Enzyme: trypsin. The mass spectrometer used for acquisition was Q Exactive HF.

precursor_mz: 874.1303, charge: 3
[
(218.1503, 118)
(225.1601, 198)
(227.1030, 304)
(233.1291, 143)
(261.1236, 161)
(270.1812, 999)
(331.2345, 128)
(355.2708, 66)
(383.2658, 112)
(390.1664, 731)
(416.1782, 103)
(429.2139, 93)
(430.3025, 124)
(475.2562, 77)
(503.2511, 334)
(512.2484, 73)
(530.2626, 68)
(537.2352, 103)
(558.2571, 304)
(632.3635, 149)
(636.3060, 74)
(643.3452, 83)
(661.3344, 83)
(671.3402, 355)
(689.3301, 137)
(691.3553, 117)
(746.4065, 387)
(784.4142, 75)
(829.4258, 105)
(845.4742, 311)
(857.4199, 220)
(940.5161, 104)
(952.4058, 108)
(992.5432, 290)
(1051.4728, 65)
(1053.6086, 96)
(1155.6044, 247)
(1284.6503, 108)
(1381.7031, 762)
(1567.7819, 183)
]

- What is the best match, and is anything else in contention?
  GIVLPAPYEIWPEYFVNSDVLAK (99%)

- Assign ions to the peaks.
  {"y_2": 218.1503, "int PE": 227.1030, "int PY-CO": 233.1291, "int PY": 261.1236, "b_3": 270.1812, "y_3": 331.2345, "a_4": 355.2708, "b_4": 383.2658, "int PYE": 390.1664, "int VNSD": 416.1782, "int EIW": 429.2139, "y_4": 430.3025, "int PYEI": 503.2511, "int PEYF": 537.2352, "int PAPYE": 558.2571, "y_6": 632.3635, "int PEYFV": 636.3060, "int PAPYEI": 671.3402, "int PYEIW": 689.3301, "y_12++": 691.3553, "y_7": 746.4065, "y_8": 845.4742, "b_9": 940.5161, "y_9": 992.5432, "b_10": 1053.6086, "y_10": 1155.6044, "y_11": 1284.6503, "y_12": 1381.7031, "y_13": 1567.7819}

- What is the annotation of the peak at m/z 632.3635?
  m/z 632.3635 is identified as y_6, representing the last 6 residues (SDVLAK), charge 1+.

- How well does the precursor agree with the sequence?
  From the calculated m/z, 874.1281, an error of +2.5 ppm follows.